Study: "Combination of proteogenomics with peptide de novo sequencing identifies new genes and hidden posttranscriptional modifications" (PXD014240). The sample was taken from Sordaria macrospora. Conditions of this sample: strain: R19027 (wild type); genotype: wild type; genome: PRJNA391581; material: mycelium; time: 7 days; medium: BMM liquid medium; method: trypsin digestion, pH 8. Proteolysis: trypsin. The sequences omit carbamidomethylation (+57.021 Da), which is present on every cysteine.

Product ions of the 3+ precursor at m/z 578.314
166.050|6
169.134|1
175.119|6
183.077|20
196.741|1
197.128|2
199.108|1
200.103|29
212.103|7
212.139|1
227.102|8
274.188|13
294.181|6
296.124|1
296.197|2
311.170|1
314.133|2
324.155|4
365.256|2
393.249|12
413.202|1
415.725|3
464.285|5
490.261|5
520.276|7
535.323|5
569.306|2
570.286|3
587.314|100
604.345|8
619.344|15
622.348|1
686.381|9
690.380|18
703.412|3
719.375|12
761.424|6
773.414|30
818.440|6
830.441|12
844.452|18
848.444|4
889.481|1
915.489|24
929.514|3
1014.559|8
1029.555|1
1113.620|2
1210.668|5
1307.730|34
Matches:
1. AQPEPPVVAASVPSEVR, probability 0.99
Elemental formula: C76H125N21O25
Calculated monoisotopic mass: 1731.9155 Da
Backbone bonds with an ion: 13 of 16
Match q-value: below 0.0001
Taxon: Sordaria macrospora
Measured neutral mass: 1731.920 Da
Explained peaks:
169.134: internal PV-CO
175.119: y1
183.077: b2-NH3
197.128: internal PV
199.108: internal PE-CO
200.103: b2
227.102: internal PE
274.188: y2
294.181: internal PPV
296.124: internal PSE-H2O
296.197: internal PVV
314.133: internal PSE
324.155: internal PEP
393.249: internal PPVV
413.202: internal VPSE
464.285: internal PPVVA
490.261: y4
520.276: internal PEPPV
535.323: internal PPVVAA
569.306: y5-H2O
570.286: y5-NH3
587.314: y5
619.344: internal PEPPVV
686.381: y6
719.375: b7
773.414: y7
818.440: b8
844.452: y8
889.481: b9
915.489: y9
1014.559: y10
1113.620: y11
1210.668: y12
1307.730: y13